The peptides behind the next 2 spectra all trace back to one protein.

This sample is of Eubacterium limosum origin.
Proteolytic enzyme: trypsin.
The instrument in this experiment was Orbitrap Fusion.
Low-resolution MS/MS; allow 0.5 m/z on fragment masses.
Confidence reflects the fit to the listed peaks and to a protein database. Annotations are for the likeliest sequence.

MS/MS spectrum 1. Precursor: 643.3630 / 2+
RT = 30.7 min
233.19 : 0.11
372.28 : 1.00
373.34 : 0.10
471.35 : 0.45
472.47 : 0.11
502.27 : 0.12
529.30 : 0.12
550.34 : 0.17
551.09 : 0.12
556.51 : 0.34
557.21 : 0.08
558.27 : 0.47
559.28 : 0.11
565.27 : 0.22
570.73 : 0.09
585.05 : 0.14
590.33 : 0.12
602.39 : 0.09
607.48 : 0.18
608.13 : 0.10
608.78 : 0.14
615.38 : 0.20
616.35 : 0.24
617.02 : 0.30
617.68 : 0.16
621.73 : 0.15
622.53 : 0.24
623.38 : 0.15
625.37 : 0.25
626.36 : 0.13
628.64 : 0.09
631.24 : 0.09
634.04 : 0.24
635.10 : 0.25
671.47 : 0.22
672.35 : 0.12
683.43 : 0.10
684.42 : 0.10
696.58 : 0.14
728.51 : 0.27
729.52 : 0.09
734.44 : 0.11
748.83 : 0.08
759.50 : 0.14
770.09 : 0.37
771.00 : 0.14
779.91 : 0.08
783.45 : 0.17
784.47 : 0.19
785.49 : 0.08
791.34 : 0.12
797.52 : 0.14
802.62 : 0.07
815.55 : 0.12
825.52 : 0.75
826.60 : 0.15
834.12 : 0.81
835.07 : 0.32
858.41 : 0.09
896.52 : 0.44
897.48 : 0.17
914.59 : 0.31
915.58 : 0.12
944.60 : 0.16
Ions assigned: {"372.28": "y3", "373.34": "y3 isotope", "471.35": "y4", "472.47": "y4 isotope", "502.27": "b4", "558.27": "y5", "559.28": "y5 isotope", "615.38": "b5", "671.47": "y6", "672.35": "y6 isotope", "728.51": "b6", "729.52": "b6 isotope", "784.47": "y7", "785.49": "y7 isotope", "797.52": "b7-H2O", "815.55": "b7", "896.52": "b8-H2O", "897.48": "b8-H2O isotope", "914.59": "b8", "915.58": "b8 isotope", "944.60": "y8"}
Best hit: IDIC[+57.0215]ILSVPQK
ID confidence: very strong
Next best: none in contention

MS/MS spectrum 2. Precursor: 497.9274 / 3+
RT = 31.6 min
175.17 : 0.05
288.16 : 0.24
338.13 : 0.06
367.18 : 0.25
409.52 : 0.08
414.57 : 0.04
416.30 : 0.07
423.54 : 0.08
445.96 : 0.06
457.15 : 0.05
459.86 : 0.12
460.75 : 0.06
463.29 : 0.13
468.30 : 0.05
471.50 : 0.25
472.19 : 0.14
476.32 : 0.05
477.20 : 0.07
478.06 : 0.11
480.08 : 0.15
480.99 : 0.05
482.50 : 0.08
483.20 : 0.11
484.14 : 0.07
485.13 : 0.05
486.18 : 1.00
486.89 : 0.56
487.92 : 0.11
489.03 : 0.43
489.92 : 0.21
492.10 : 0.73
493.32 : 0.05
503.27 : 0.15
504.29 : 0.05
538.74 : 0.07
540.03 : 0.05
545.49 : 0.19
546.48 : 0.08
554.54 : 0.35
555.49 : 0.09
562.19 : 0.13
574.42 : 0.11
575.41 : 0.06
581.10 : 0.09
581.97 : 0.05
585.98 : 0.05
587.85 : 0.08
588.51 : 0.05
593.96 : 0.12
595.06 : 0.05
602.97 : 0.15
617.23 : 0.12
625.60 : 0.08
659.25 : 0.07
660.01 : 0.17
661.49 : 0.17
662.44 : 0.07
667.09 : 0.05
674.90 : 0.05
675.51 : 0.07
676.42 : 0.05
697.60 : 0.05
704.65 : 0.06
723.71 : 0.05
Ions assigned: {"175.17": "y1", "288.16": "y2", "367.18": "b4-H2O", "416.30": "y3", "423.54": "y8^2", "459.86": "b9^2", "486.18": "b10-H2O^2 or y4-NH3", "489.03": "y9^2", "492.10": "p-H2O^3", "503.27": "y4", "504.29": "y4 isotope", "554.54": "y10^2", "574.42": "y5", "575.41": "y5 isotope", "593.96": "b12-H2O^2", "602.97": "b12^2", "675.51": "y6"}
Best hit: ELAAMMGLTASQIR
ID confidence: very strong
Next best: none in contention

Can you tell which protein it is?
Redox-sensing transcriptional repressor Rex (rex, A0AAC9W365).

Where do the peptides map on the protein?
ELAAMMGLTASQIR (38-51), IDICILSVPQK (148-158).

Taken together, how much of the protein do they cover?
Coverage by residue: 25 of 214 (12%).